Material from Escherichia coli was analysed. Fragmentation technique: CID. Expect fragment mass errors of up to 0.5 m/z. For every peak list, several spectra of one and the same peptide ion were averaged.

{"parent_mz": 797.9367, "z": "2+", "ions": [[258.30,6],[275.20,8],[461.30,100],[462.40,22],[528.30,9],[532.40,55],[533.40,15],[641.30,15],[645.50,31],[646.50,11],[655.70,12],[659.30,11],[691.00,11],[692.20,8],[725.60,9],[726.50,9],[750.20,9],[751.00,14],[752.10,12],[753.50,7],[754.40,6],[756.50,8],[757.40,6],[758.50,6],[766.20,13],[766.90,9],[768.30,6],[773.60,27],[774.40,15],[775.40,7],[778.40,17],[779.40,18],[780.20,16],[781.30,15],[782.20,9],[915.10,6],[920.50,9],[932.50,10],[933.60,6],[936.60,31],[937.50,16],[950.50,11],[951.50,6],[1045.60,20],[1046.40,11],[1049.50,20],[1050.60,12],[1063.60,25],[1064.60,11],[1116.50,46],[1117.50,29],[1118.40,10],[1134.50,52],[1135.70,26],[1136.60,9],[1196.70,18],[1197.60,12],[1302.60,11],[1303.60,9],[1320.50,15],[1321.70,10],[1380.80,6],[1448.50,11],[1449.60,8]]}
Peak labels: y_2 +QK (275.20) | y_3 +W (461.30) | y_4 +A (532.40) | y_5 +L (645.50) | y_6 +Q (773.60) | y_7 +Y (936.60) | y_8 +L (1049.50) | y_9 +M[+15.9949] (1196.70) | y_10^2+ +L (655.70) | y_11 +A (1380.80) | y_11^2+ (691.00) | b_6 (659.30) | b_8 +YQ (950.50) | b_9 +L (1063.60) | b_10 +A (1134.50) | y_6-NH3 (756.50) | b_5-H2O (528.30) | b_6-H2O (641.30) | b_8-H2O (932.50) | b_9-H2O (1045.60) | b_10-H2O (1116.50) | y_3 iso1 (462.40) | y_4 iso1 (533.40) | y_5 iso1 (646.50) | y_6 iso1 (774.40) | y_7 iso1 (937.50) | b_8 iso1 (951.50) | b_9-H2O iso1 (1046.40) | y_8 iso1 (1050.60) | b_9 iso1 (1064.60) | b_10-H2O iso1 (1117.50) | b_10 iso1 (1135.70) | y_9 iso1 (1197.60)
Call: TLALM[+15.9949]LYQLAWQK, probability 0.99
Formula: C75H119N17O19S; Theoretical neutral mass: 1593.8589 Da; Explained intensity: 70%; Cleavages seen: 10 of 12; From protein: Allantoate amidohydrolase (allC, P77425); Order taken from the database: T1-L2, Q12-K13